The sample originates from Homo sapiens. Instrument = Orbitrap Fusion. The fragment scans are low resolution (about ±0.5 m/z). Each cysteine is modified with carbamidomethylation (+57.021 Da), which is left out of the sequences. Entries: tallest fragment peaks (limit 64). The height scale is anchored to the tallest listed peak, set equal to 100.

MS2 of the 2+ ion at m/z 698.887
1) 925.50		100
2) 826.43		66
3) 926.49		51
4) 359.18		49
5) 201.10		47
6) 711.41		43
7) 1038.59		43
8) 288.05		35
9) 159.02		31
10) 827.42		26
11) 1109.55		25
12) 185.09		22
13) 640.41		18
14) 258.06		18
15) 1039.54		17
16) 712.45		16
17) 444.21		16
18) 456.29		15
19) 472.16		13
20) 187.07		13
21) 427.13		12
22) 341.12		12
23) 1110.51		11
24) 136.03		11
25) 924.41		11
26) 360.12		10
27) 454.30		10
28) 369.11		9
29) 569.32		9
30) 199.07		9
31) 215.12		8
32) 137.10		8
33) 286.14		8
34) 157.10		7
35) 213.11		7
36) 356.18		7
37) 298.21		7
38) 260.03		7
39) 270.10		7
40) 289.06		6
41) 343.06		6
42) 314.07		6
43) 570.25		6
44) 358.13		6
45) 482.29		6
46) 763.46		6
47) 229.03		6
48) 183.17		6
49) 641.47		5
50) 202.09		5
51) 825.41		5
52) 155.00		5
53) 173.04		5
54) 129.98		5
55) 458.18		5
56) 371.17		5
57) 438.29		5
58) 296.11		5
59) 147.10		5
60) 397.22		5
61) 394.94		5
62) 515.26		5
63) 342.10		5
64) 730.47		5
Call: TGEAIVDAALSALR[+10.0083] - 0.99
Molecular formula: C53[13C]6H103N13[15N]4O21 | Theoretical neutral mass: 1395.7597 Da | Matched intensity: 71% | Protein's organism: Homo sapiens
Matched peaks:
  925.50 y9
  826.43 y8
  926.49 y9 isotope
  359.18 b4
  711.41 y7
  1038.59 y10
  288.05 b3
  159.02 b2
  827.42 y8 isotope
  1109.55 y11
  185.09 y1
  640.41 y6
  1039.54 y10 isotope
  712.45 y7 isotope
  444.21 a5
  456.29 y4
  472.16 b5
  341.12 b4-H2O
  1110.51 y11 isotope
  360.12 b4 isotope
  454.30 b5-H2O or y9-H2O++
  369.11 y3
  569.32 y5
  356.18 y7++
  298.21 y2
  260.03 a3
  270.10 b3-H2O
  641.47 y6 isotope
  438.29 y4-H2O